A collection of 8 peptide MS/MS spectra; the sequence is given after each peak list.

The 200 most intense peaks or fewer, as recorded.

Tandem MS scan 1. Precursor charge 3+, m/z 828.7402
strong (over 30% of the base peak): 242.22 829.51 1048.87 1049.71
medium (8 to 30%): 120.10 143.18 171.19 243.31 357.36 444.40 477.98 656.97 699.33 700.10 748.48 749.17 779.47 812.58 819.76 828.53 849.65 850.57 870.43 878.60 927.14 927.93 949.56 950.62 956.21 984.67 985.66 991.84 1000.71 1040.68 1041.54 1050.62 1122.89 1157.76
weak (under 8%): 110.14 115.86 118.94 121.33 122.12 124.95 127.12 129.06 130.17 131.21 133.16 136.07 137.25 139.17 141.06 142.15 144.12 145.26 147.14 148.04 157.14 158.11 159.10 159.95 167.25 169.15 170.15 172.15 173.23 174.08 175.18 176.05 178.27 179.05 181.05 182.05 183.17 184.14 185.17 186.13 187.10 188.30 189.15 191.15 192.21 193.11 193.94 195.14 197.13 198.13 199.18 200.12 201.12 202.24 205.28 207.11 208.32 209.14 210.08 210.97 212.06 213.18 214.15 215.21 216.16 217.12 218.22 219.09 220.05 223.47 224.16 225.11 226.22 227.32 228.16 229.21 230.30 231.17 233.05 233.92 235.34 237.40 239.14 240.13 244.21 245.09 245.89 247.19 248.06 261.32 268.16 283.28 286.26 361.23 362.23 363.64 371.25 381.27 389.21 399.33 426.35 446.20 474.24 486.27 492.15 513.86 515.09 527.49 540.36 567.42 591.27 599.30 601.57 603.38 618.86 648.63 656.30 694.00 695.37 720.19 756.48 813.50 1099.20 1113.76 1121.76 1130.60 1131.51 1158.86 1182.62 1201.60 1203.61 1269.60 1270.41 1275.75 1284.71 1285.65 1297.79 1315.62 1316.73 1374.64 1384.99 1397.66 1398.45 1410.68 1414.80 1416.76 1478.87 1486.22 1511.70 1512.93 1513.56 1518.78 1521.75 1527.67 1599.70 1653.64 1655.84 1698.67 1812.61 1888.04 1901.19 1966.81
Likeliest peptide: GIAFPTSISVNNC[+125.0477]VC[+125.0477]HFSPLK
Reliability: fairly confident, 90%
Source protein: Proliferation-associated protein 2G4 (PA2G4, Q9UQ80)
Explained peaks: 120.10 is F immonium, 129.06 is y1-H2O, 143.18 is a2, 147.14 is y1, 171.19 is b2, 242.22 is b3, 357.36 is y3, 371.25 is b4-H2O, 389.21 is b4, 426.35 is y4-H2O, 444.40 is y4, 486.27 is b5, 591.27 is y5, 601.57 is b12++, 656.30 is b7-H2O, 699.33 is y10++, 849.65 is y13++, 949.56 is y15++, 1048.87 is y17++, 1157.76 is y19++, 1201.60 is b12, 1511.70 is y11

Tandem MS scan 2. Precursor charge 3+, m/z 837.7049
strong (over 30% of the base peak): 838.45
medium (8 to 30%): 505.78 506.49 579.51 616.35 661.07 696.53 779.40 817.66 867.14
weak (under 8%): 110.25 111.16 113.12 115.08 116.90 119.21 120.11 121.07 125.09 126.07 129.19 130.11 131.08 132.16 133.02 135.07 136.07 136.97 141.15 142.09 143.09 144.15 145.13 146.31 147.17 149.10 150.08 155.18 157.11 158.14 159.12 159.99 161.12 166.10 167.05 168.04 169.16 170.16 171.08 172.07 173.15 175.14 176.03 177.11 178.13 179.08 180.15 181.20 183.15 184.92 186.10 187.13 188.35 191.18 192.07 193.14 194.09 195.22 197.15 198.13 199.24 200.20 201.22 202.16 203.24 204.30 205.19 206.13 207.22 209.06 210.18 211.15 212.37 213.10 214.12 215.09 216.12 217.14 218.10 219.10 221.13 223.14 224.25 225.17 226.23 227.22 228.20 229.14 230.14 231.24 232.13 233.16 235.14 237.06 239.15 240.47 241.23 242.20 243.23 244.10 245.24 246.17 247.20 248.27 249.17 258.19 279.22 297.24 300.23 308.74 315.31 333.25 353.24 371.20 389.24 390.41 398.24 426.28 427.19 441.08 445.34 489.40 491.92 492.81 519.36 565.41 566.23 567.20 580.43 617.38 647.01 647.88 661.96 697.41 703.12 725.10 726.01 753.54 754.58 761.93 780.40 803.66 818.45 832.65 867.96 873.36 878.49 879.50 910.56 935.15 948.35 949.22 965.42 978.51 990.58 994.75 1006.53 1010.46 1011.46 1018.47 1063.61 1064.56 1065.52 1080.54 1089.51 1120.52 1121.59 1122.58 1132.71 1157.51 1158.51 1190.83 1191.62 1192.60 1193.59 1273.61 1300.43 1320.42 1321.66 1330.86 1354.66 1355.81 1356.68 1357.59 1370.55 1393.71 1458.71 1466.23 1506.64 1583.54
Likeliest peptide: TREEEC[+125.0477]HFYAGGQVYPGEASR
Reliability: fairly confident, 90%
Source protein: Peroxiredoxin-4 (PRDX4, Q13162)
Explained peaks: 120.11 is F immonium, 136.07 is Y immonium, 157.11 is y1-H2O, 175.14 is y1, 241.23 is b2-NH3, 258.19 is b2, 308.74 is y6++, 315.31 is y3-H2O, 333.25 is y3, 390.41 is y7++, 505.78 is b7++, 519.36 is y5, 579.51 is b8++, 616.35 is y6, 617.38 is y6 iso1, 661.07 is b9++, 696.53 is b10++, 725.10 is b11++, 753.54 is b12++, 779.40 is y7, 780.40 is y7 iso1, 817.66 is b13++, 867.14 is b14++, 873.36 is b6, 878.49 is y8, 948.35 is b15++, 1006.53 is y9, 1010.46 is b7, 1011.46 is b7 iso1, 1063.61 is y10, 1064.56 is y10 iso1, 1120.52 is y11, 1157.51 is b8, 1191.62 is y12, 1192.60 is y12 iso1, 1354.66 is y13, 1355.81 is y13 iso1

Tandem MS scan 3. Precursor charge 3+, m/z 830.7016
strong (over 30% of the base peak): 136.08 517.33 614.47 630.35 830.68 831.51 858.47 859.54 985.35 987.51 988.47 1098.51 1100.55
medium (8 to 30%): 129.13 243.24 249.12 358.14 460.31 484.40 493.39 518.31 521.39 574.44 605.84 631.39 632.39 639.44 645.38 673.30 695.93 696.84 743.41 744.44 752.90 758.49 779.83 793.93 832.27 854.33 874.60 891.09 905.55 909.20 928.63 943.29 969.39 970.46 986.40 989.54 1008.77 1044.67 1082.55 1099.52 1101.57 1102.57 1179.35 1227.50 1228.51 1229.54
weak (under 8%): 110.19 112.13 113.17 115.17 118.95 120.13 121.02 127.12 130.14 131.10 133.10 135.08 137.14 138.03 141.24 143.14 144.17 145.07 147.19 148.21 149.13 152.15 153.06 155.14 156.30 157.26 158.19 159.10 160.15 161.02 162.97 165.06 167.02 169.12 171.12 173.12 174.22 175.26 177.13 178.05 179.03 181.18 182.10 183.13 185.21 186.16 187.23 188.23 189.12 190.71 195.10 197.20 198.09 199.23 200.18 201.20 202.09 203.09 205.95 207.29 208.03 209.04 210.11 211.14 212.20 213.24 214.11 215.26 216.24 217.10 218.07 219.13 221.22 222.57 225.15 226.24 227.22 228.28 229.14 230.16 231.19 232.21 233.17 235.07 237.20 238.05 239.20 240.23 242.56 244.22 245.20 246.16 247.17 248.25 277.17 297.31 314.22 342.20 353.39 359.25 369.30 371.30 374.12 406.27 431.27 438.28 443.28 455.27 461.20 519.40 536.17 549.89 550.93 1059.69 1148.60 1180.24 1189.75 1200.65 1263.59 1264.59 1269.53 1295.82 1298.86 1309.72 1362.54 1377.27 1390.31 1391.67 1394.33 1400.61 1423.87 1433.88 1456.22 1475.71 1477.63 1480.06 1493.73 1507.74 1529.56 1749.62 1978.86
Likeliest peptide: GQTEHDEGMLEYLEDIIGC[+125.0477]GR
Reliability: fairly confident, 90%
Source protein: Structural maintenance of chromosomes protein 4 (SMC4, Q9NTJ3)
Explained peaks: 136.08 is Y immonium, 169.12 is b2-NH3, 175.26 is y1, 186.16 is b2, 232.21 is y2, 277.17 is b5++, 443.28 is y3-NH3, 460.31 is y3, 461.20 is y3 iso1, 493.39 is b9++, 517.33 is y4, 518.31 is y4 iso1, 536.17 is b5-NH3, 549.89 is b10++, 614.47 is b11++, 630.35 is y5, 631.39 is y5 iso1, 695.93 is b12++, 743.41 is y6, 744.44 is y6 iso1, 854.33 is b8, 858.47 is y7, 859.54 is y7 iso1, 874.60 is b15++, 969.39 is y16++ or y8-H2O, 970.46 is y8-NH3, 985.35 is b9, 986.40 is b9 iso1, 987.51 is y8, 988.47 is y8 iso1, 1082.55 is y9-H2O, 1098.51 is b10, 1099.52 is b10 iso1, 1100.55 is y9, 1101.57 is y9 iso1, 1227.50 is b11, 1228.51 is b11 iso1, 1263.59 is y10

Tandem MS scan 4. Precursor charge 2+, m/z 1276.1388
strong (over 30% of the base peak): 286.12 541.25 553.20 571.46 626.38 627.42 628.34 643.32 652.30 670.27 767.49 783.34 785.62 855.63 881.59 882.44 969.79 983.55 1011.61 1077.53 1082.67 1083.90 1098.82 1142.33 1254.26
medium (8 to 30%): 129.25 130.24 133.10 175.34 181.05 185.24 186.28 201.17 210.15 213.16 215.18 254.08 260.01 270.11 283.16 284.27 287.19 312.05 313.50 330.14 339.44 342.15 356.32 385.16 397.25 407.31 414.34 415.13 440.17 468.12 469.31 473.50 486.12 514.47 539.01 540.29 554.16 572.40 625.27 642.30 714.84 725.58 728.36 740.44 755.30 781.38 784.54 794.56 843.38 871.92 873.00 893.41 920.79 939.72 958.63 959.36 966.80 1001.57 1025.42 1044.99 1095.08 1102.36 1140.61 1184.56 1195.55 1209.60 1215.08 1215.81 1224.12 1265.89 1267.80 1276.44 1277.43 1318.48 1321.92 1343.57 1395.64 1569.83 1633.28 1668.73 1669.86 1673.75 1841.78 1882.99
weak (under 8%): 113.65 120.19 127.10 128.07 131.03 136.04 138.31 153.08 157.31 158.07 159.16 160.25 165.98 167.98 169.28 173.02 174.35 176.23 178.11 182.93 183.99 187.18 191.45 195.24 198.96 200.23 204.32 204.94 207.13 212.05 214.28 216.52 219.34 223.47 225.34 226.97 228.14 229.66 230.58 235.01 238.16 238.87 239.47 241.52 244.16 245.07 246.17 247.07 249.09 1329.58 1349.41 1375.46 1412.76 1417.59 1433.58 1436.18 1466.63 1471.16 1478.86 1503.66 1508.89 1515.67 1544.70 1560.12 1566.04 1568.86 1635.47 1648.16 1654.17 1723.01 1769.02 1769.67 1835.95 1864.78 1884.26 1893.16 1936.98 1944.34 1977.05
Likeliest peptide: EC[+125.0477]GVGVIVTPEQIEEAVEAAINR
Reliability: fairly confident, 90%
Source protein: Glutamine--tRNA ligase (QARS1, P47897)
Explained peaks: 330.14 is a2, 415.13 is b3, 486.12 is a4, 553.20 is b5-H2O, 642.30 is a6, 652.30 is b6-H2O, 670.27 is b6, 783.34 is b7, 843.38 is y8, 882.44 is b8, 983.55 is b9, 1209.60 is b11, 1568.86 is y14, 1669.86 is y15, 1769.02 is y16

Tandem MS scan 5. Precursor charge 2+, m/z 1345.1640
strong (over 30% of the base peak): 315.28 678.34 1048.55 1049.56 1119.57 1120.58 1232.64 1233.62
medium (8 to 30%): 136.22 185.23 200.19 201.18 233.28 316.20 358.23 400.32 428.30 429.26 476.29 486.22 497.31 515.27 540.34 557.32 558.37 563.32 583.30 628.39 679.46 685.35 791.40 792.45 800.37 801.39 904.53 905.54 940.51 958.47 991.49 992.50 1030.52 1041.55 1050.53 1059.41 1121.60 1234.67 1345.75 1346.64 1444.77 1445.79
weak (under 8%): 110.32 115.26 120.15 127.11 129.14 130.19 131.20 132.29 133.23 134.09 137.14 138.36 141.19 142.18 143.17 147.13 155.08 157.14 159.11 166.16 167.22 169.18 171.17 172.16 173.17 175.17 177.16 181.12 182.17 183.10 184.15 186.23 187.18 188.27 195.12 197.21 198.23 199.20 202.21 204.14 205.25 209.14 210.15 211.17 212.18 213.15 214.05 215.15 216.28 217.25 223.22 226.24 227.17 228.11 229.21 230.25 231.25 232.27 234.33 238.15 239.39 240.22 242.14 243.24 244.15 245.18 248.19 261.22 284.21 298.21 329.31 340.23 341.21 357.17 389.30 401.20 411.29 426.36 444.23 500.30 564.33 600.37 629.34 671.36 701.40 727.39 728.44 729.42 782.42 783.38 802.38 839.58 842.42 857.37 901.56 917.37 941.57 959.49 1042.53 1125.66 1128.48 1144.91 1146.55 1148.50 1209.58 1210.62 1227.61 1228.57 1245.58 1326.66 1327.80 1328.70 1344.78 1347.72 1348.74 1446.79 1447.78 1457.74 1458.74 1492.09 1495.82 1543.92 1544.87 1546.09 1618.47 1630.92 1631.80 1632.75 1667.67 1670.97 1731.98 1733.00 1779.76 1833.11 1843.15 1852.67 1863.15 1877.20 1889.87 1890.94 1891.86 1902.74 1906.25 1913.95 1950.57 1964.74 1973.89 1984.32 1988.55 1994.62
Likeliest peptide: AQDIEAGDGTTSVVIIAGSLLDSC[+125.0477]TK
Reliability: fairly confident, 90%
Source protein: T-complex protein 1 subunit delta (CCT4, P50991)
Explained peaks: 129.14 is y1-H2O, 130.19 is y1-NH3, 147.13 is y1, 172.16 is a2, 183.10 is b2-NH3, 200.19 is b2, 248.19 is y2, 298.21 is b3-NH3, 315.28 is b3, 400.32 is a4, 411.29 is b4-NH3, 428.30 is b4, 476.29 is y3, 540.34 is b5-NH3, 557.32 is b5, 558.37 is b5 iso1, 563.32 is y4, 564.33 is y4 iso1, 600.37 is a6, 628.39 is b6, 629.34 is b6 iso1, 678.34 is y5, 679.46 is y5 iso1, 685.35 is b7, 782.42 is b8-H2O, 791.40 is y6, 792.45 is y6 iso1, 800.37 is b8, 801.39 is b8 iso1, 857.37 is b9, 904.53 is y7, 905.54 is y7 iso1, 940.51 is b10-H2O, 958.47 is b10, 959.49 is b10 iso1, 991.49 is y8, 992.50 is y8 iso1, 1030.52 is y9-H2O, 1041.55 is b11-H2O, 1048.55 is y9, 1049.56 is y9 iso1, 1059.41 is b11, 1119.57 is y10, 1120.58 is y10 iso1, 1128.48 is b12-H2O, 1146.55 is b12, 1227.61 is b13-H2O, 1232.64 is y11, 1233.62 is y11 iso1, 1245.58 is b13, 1444.77 is y13, 1445.79 is y13 iso1, 1543.92 is y14, 1544.87 is y14 iso1

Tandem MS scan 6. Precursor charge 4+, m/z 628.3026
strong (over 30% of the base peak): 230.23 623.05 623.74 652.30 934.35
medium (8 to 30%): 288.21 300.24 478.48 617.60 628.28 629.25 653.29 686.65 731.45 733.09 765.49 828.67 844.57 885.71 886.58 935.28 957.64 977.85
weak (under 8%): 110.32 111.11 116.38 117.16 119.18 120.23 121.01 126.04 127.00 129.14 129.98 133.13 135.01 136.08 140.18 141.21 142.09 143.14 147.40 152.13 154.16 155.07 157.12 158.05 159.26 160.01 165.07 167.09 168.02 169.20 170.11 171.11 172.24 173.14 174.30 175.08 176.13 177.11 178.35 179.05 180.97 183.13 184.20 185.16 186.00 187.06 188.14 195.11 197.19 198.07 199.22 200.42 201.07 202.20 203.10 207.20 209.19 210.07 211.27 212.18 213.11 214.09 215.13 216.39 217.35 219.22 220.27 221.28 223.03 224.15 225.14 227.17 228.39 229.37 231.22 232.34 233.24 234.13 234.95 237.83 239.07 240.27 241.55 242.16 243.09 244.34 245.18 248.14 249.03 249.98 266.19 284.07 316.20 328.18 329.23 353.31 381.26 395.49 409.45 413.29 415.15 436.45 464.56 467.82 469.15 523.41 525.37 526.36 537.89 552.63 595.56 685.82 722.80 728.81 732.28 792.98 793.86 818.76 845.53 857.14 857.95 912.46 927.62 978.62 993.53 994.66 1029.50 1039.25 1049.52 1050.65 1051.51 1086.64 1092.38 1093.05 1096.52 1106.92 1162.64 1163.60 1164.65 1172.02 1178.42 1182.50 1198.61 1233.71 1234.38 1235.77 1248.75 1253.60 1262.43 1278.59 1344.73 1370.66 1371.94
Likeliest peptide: DNVC[+125.0477]SPGGATIHALHFLESGGFR
Reliability: fairly confident, 90%
Source protein: Pyrroline-5-carboxylate reductase 2 (PYCR2, Q96C36)
Explained peaks: 120.23 is F immonium, 175.08 is y1, 212.18 is b2-H2O, 230.23 is b2, 329.23 is b3, 436.45 is y4, 523.41 is y5, 525.37 is y9++, 617.60 is y11++, 623.05 is y18+++, 652.30 is y6, 653.29 is y6 iso1, 731.45 is b14++, 765.49 is y7, 792.98 is y14++, 828.67 is y15++, 857.14 is y16++, 885.71 is y17++, 912.46 is y8, 934.35 is y18++, 977.85 is y19++, 1049.52 is y9, 1050.65 is y9 iso1

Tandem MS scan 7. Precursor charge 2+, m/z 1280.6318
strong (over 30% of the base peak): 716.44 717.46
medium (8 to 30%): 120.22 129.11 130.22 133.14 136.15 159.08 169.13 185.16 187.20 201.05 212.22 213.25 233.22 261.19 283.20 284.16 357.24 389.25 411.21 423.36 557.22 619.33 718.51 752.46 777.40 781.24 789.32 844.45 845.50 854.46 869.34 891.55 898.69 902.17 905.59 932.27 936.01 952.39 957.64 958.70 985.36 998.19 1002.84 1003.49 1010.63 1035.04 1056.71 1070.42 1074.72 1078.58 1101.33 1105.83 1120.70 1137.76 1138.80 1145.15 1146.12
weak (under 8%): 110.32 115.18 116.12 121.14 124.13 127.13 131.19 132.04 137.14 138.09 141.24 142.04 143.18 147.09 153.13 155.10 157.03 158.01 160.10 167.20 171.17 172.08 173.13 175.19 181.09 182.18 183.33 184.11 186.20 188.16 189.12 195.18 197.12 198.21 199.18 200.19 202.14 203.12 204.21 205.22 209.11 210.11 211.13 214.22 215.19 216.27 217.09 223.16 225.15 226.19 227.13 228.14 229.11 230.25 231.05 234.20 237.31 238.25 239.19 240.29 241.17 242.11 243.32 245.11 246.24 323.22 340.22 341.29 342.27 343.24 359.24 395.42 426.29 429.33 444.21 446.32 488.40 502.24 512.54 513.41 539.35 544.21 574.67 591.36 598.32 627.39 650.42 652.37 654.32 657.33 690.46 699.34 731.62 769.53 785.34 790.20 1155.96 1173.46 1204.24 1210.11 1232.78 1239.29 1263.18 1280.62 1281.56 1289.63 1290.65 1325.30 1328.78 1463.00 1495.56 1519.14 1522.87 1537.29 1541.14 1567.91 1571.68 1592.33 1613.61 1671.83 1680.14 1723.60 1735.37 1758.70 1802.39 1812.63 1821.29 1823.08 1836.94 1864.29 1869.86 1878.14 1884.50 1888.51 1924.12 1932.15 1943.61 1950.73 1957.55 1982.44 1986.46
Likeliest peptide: LSC[+125.0477]QPMLSLDDFQLQPPVTFR
Reliability: fairly confident, 90%
Source protein: Nucleoplasmin-3 (NPM3, O75607)
Explained peaks: 120.22 is F immonium, 175.19 is y1, 201.05 is b2, 411.21 is b3-H2O, 423.36 is y3, 429.33 is b3, 539.35 is b4-H2O, 557.22 is b4, 619.33 is y5, 654.32 is b5, 699.34 is y6-NH3, 716.44 is y6, 717.46 is y6 iso1, 785.34 is b6, 844.45 is y7, 845.50 is y7 iso1, 957.64 is y8, 985.36 is b8, 1002.84 is y17++, 1070.42 is a9, 1232.78 is y10

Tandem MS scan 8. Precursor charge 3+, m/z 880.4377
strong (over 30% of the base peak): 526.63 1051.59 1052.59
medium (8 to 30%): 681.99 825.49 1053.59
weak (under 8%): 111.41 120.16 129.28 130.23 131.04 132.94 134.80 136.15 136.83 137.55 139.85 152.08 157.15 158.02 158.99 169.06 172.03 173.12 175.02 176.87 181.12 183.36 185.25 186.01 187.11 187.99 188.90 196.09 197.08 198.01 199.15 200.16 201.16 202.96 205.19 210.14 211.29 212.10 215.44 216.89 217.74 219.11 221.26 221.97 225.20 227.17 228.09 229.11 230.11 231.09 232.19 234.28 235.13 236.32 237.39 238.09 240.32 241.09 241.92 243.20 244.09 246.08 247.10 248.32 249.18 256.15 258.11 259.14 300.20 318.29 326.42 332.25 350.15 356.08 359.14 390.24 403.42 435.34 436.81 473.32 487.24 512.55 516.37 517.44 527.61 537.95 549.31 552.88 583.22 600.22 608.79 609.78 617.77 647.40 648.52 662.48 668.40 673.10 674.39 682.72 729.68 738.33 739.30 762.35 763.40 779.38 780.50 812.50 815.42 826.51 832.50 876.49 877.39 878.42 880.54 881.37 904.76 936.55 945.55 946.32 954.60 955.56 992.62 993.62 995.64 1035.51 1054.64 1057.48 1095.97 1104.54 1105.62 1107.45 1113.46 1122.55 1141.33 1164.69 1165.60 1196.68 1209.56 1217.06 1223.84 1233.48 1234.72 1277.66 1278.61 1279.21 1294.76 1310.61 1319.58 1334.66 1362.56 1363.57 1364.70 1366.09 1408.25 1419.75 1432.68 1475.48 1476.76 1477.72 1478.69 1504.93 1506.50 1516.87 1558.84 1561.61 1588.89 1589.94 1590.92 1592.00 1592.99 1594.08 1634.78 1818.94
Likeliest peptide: RVFIMDNC[+125.0477]EELIPEYLNFIR
Reliability: fairly confident, 90%
Source protein: Heat shock protein HSP 90-alpha (HSP90AA1, P07900)
Explained peaks: 175.02 is y1, 403.42 is b3, 516.37 is b4, 526.63 is y8++, 549.31 is y4, 552.88 is b8++, 647.40 is b5, 648.52 is b5 iso1, 662.48 is y5, 681.99 is b10++, 762.35 is b6, 763.40 is b6 iso1, 825.49 is y6, 826.51 is y6 iso1, 876.49 is b7, 877.39 is b7 iso1, 954.60 is y7, 955.56 is y7 iso1, 1051.59 is y8, 1052.59 is y8 iso1, 1104.54 is b8, 1105.62 is b8 iso1, 1164.69 is y9, 1165.60 is y9 iso1, 1362.56 is b10, 1363.57 is b10 iso1

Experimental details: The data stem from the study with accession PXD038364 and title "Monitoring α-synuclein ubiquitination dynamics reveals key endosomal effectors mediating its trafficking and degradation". The material is from Homo sapiens. Protein cleavage by trypsin. MS2 resolution: low (0.5 m/z tolerance).